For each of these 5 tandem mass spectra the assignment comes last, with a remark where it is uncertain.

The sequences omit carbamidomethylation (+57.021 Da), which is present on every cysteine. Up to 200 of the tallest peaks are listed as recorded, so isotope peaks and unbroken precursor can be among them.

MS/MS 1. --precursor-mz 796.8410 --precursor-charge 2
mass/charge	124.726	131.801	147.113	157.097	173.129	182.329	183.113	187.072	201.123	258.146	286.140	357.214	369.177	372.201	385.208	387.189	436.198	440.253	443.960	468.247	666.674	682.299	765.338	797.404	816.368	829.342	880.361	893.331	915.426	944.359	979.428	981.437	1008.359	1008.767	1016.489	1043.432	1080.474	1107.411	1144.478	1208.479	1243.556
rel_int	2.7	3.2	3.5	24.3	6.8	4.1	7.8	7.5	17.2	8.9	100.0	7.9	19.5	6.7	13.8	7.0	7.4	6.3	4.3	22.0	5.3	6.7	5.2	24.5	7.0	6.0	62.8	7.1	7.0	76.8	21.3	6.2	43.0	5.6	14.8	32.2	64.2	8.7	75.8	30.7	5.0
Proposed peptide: VGEVTVDMM(+31.99)YGGM(+15.99)R - 0.45; or VGEVTVDM(+31.99)MYGGM(+15.99)R - 0.40; or anything else - 0.15
Localization is not certain.
Measured neutral mass: 1591.667 Da
Peak assignments (best match):
m/z 157.097: b2
m/z 258.146: a3
m/z 286.140: b3
m/z 357.214: a4
m/z 372.201: y4-CH4SO
m/z 385.208: b4
m/z 387.189: GEVT internal
m/z 436.198: y4
m/z 468.247: b5-H2O
m/z 893.331: y7
m/z 944.359: y8-CH4SO
m/z 1008.359: y8
m/z 1043.432: y9-CH4SO
m/z 1144.478: y10-CH4SO
m/z 1208.479: y10

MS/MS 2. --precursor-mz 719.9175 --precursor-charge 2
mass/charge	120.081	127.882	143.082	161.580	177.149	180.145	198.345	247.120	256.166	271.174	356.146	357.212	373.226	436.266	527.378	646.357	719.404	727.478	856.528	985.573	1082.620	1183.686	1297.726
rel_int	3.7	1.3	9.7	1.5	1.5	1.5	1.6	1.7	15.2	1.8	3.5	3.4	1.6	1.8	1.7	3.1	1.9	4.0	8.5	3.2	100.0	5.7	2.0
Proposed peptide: (+43.01)-VLTPEEIVQVLR - 0.85; or anything else - 0.15
Modifications: carbamylation on the N-terminus; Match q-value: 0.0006; Protein match: Importin subunit alpha (LOC113498599, A0A7E5W2I6); Measured neutral mass: 1437.820 Da
Peak assignments:
m/z 143.082: b1
m/z 256.166: b2
m/z 271.174: y2-NH3
m/z 356.146: PEE internal
m/z 357.212: b3
m/z 727.478: y6
m/z 856.528: y7
m/z 985.573: y8
m/z 1082.620: y9
m/z 1183.686: y10

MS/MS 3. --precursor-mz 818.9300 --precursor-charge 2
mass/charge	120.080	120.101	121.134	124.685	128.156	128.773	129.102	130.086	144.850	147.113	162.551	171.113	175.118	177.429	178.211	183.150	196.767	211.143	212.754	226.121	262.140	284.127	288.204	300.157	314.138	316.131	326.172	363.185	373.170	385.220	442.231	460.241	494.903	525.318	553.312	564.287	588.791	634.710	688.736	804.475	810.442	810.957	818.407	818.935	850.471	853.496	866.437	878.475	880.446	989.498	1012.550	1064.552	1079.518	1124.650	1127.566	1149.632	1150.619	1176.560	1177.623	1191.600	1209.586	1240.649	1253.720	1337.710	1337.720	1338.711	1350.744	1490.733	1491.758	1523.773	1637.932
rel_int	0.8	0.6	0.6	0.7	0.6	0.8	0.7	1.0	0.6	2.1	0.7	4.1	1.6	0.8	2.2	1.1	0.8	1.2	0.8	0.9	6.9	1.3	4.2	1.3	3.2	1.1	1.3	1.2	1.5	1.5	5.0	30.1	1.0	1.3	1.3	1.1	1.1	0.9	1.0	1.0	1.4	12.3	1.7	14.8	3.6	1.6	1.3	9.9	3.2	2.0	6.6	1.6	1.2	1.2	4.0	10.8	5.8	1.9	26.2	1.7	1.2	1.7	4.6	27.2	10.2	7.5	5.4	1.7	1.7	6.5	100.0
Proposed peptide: IGEPIDERGPIPTDK - 0.99
Modifications: none; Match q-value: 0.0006; Measured neutral mass: 1635.845 Da
Peak assignments:
m/z 129.102: y1-H2O
m/z 130.086: y1-NH3
m/z 147.113: y1
m/z 171.113: b2
m/z 262.140: y2
m/z 300.157: b3
m/z 314.138: PTD internal
m/z 326.172: PID internal
m/z 363.185: y3
m/z 442.231: y4-H2O
m/z 460.241: y4
m/z 564.287: y10 2+
m/z 818.935: precursor 2+
m/z 1012.550: y9
m/z 1064.552: b10
m/z 1127.566: y10
m/z 1149.632: a11
m/z 1177.623: b11
m/z 1240.649: y11
m/z 1337.710: y12
m/z 1338.711: y12 13C
m/z 1490.733: b14
m/z 1523.773: y14

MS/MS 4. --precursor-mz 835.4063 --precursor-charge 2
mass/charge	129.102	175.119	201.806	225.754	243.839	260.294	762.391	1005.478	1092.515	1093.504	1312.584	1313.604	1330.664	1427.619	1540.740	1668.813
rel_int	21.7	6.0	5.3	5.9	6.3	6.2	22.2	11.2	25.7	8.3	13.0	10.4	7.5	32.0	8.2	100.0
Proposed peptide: KLDGYSGADITNVCR via the M+1 peak - 0.90
Modifications: only the fixed ones; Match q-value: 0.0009; Measured neutral mass: 1668.798 Da (M+1 peak)
Peak assignments:
m/z 175.119: y1
m/z 762.391: y6
m/z 1005.478: y9
m/z 1092.515: y10
m/z 1312.584: y12
m/z 1427.619: y13

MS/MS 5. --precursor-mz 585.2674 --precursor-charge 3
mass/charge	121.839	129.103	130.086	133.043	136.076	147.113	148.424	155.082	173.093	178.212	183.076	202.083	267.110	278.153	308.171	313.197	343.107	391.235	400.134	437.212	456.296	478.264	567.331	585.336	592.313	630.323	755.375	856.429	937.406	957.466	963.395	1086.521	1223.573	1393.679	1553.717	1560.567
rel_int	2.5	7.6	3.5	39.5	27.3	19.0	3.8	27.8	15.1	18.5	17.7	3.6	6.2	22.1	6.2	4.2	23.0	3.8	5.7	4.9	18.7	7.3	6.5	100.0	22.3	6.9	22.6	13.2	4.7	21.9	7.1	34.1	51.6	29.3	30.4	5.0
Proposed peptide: EACGIHETTYNSIMK - 0.99
Modifications: only the fixed ones; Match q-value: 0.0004; Measured neutral mass: 1752.780 Da
Peak assignments:
m/z 129.103: y1-H2O
m/z 130.086: y1-NH3
m/z 133.043: C(cam) immonium
m/z 136.076: Y immonium
m/z 147.113: y1
m/z 173.093: a2
m/z 183.076: b2-H2O
m/z 202.083: NS internal
m/z 267.110: HE internal
m/z 278.153: y2
m/z 308.171: GIH internal
m/z 343.107: b3-H2O
m/z 391.235: y3
m/z 400.134: b4-H2O
m/z 437.212: GIHE internal
m/z 478.264: y4
m/z 592.313: y5
m/z 755.375: y6
m/z 856.429: y7
m/z 957.466: y8
m/z 1086.521: y9
m/z 1223.573: y10
m/z 1393.679: y12
m/z 1553.717: y13

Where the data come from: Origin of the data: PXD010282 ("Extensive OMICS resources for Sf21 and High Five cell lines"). Organisms in this study: Spodoptera frugiperda and Trichoplusia ni. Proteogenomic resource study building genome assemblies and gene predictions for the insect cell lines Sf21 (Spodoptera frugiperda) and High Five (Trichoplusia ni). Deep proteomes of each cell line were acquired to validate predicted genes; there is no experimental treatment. The protein sample was treated with trypsin for digestion. Peaks come from MaxQuant's processed lists, in which most multiply charged fragments are given as 1+.